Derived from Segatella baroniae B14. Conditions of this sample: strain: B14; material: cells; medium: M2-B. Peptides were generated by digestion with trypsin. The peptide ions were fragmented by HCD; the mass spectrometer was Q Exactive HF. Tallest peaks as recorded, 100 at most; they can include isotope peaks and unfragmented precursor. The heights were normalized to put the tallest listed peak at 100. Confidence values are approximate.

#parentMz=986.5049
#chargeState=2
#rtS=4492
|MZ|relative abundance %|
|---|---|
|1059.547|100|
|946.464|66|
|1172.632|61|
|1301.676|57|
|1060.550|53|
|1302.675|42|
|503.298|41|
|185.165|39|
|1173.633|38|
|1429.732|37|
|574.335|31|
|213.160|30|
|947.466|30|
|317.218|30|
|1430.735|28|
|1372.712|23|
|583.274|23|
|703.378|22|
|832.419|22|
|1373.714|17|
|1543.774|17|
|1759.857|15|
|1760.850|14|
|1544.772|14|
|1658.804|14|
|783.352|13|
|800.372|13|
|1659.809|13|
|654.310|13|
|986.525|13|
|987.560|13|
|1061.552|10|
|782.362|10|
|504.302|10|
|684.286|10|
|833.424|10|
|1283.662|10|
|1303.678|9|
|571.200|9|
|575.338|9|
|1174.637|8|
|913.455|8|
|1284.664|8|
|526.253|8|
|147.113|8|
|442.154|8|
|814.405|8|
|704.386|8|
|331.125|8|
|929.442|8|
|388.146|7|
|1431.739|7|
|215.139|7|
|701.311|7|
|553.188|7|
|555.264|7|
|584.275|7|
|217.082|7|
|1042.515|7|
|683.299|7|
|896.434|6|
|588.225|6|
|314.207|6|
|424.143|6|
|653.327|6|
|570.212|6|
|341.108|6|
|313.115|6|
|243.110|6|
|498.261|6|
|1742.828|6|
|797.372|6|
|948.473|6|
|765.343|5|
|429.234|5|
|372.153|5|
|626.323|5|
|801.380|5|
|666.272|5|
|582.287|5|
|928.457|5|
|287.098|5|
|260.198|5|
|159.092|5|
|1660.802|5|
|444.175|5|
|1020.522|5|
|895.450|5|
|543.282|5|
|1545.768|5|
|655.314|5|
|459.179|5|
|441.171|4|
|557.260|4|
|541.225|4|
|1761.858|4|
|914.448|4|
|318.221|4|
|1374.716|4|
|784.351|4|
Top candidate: VLTDNGAEILNEEAWGLK
Certainty: 0.99
Also possible: none found
Molecular formula: C87H138N22O30
Theoretical neutral mass: 1970.9949 Da
Matched intensity: 89%
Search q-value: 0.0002
Source protein: Small ribosomal subunit protein bS6 (rpsF, D8DYP1)
Position in protein: 29-46
Species: Segatella baroniae
Fragment matches: 147.113 is y1; 159.092 is Imm-W; 185.165 is a2; 213.160 is b2; 215.139 is int LT; 217.082 is int TD; 243.110 is int NGA; 260.198 is y2; 287.098 is int DNG; 313.115 is int TDN-H2O; 314.207 is b3; 317.218 is y3; 318.221 is y3 13C; 331.125 is int TDN; 372.153 is int NGAE; 388.146 is int TDNG; 429.234 is b4; 444.175 is int NEEA; 503.298 is y4; 504.302 is y4 13C; 526.253 is b5-NH3; 543.282 is b5; 574.335 is y5; 575.338 is y5 13C; 582.287 is b6-H2O; 583.274 is b6-NH3; 584.275 is b6-NH3 13C; 653.327 is b7-H2O; 654.310 is b7-NH3; 655.314 is b7-NH3 13C; 703.378 is y6; 704.386 is y6 13C; 782.362 is b8-H2O; 783.352 is b8-NH3; 784.351 is b8-NH3 13C; 800.372 is b8; 801.380 is b8 13C; 814.405 is y7-H2O; 832.419 is y7; 833.424 is y7 13C; 895.450 is b9-H2O; 896.434 is b9-NH3; 913.455 is b9; 928.457 is y8-H2O; 929.442 is y8-NH3; 946.464 is y8; 947.466 is y8 13C; 948.473 is y8 13C2; 1042.515 is y9-NH3; 1059.547 is y9; 1060.550 is y9 13C; 1061.552 is y9 13C2; 1172.632 is y10; 1173.633 is y10 13C; 1174.637 is y10 13C2; 1283.662 is y11-H2O; 1284.664 is y11-H2O 13C; 1301.676 is y11; 1302.675 is y11 13C; 1303.678 is y11 13C2; 1372.712 is y12; 1373.714 is y12 13C; 1374.716 is y12 13C2; 1429.732 is y13; 1430.735 is y13 13C; 1431.739 is y13 13C2; 1543.774 is y14; 1544.772 is y14 13C; 1545.768 is y14 13C2; 1658.804 is y15; 1659.809 is y15 13C; 1660.802 is y15 13C2; 1742.828 is y16-NH3; 1759.857 is y16; 1760.850 is y16 13C; 1761.858 is y16 13C2